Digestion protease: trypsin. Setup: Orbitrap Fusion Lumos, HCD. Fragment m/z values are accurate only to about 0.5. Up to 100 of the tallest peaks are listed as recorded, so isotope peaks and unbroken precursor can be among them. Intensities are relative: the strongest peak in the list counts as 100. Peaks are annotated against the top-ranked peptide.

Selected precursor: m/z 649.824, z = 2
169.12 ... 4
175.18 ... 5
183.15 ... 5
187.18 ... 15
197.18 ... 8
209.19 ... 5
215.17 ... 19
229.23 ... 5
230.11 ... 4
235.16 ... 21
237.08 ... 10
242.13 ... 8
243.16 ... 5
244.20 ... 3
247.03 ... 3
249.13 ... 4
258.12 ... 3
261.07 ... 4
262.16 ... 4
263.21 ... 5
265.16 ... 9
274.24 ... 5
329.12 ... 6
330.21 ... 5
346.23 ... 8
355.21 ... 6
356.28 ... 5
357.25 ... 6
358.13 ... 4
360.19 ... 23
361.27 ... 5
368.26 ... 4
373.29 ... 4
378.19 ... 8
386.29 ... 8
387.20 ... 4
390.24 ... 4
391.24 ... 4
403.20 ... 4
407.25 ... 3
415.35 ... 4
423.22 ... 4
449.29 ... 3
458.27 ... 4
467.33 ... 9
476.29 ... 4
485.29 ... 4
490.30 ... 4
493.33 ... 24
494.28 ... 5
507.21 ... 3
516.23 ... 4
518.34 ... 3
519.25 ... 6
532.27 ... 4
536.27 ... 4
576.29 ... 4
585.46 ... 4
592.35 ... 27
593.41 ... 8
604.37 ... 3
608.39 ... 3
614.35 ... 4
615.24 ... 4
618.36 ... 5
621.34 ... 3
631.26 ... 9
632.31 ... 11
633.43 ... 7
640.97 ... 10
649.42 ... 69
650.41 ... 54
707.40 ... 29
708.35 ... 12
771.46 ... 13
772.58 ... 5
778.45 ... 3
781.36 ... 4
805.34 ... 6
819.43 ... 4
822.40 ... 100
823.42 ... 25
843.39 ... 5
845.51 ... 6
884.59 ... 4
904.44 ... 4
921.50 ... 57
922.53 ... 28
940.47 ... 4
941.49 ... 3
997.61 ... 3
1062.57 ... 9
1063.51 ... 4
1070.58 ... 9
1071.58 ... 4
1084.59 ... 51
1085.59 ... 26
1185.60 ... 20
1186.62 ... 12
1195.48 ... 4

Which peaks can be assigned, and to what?
175.18: y1 +R; 346.23: y3 +NG; 493.33: y4 +F; 822.40: y7 +DDV; 921.50: y8 +V; 1084.59: y9 +Y; 1185.60: y10 +T; 215.17: b2 +LT; 378.19: b3 +Y; 476.29: y4-NH3; 904.44: y8-NH3; 197.18: b2-H2O; 360.19: b3-H2O; 187.18: a2; 449.29: a4; 778.45: a7; 592.35: y5 or b5; 707.40: y6 or b6; 640.97: prec-H2O^2; 494.28: y4 13C; 823.42: y7 13C; 922.53: y8 13C; 1085.59: y9 13C; 1186.62: y10 13C

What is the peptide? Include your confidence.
{"LTYVDDVFNGR": "firm, 99%"}

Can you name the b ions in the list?
b2 and b3.

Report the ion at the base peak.
The ion at m/z 822.40 is y7, corresponding to the last 7 residues (DDVFNGR), charge 1+.

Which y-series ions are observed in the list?
y1, y3, y4, y7, y8, y9 and y10.

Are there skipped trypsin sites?
There are none.